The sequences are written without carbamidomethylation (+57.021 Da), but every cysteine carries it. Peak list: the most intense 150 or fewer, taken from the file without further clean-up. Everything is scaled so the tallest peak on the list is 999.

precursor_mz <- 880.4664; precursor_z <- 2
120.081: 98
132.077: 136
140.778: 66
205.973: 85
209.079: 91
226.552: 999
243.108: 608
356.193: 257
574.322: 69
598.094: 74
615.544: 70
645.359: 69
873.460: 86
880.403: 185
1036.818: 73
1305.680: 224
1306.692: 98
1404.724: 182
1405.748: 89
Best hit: NQIVGFDIDIANELAK (confidence 90%)
PTMs: none
Calculated monoisotopic mass: 1758.9152 Da
Precursor error: +1.7 ppm
Bonds covered: 6 of 15
Organism: Fervidobacterium changbaicum
Peaks accounted for:
y5	574.322
y6	645.359
y8	873.460
y12	1305.680
y13	1404.724
b2	243.108
b3	356.193
imm(F)	120.081
y12 13C	1306.692

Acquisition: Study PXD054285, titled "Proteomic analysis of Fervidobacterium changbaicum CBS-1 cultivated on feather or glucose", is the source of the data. In terms of species, the sample is from Fervidobacterium changbaicum. Conditions of this sample: strain: CBS-1; genome: CP026721. Protease used: trypsin. MS used: Orbitrap Exploris 480.